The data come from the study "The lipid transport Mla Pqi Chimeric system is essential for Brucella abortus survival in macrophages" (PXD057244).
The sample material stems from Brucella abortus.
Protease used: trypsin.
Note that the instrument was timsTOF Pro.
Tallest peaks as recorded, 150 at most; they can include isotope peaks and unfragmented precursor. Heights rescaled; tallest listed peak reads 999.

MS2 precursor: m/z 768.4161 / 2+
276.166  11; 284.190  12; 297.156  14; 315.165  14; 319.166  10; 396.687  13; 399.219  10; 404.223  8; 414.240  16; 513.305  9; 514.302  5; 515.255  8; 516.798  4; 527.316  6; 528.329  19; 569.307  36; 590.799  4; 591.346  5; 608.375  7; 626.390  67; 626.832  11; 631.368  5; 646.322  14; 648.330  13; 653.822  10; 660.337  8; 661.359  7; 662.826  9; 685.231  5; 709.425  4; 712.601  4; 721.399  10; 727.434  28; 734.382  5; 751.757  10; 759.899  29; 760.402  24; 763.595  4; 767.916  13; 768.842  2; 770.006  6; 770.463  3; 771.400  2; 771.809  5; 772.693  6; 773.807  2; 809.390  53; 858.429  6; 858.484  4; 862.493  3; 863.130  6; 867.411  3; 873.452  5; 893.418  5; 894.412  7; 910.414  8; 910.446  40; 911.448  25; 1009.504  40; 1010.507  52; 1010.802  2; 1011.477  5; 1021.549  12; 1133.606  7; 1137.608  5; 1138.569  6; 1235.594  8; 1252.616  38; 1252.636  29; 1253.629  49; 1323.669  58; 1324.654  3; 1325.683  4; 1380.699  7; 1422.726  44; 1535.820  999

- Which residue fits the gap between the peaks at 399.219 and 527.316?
  They sit 128.097 apart, and that matches lysine (K) (residue mass 128.095).

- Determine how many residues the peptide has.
  A total of 13 residues.

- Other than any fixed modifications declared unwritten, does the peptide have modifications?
  No, there is none to report.

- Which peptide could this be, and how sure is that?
  LVADKVTYNQQTR
Conf.: high

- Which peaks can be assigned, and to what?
  276.17: y2, 315.17: int ADK, 396.69: y6-NH3(2+), 399.22: b4, 404.22: y3, 515.26: y4-NH3, 527.32: b5, 569.31: y9(2+), 608.38: b6-H2O, 626.39: b6, 646.32: y5, 653.82: y11-NH3(2+), 709.43: b7-H2O, 727.43: b7, 759.90: prec-NH3(2+), 760.40: prec-NH3(2+) M+1, 809.39: y6, 893.42: y7-NH3, 910.45: y7, 911.45: y7 M+1, 1009.50: y8, 1137.61: y9, 1235.59: y10-NH3, 1252.64: y10, 1323.67: y11, 1422.73: y12, 1535.82: prec

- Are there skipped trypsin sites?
  1, after K5.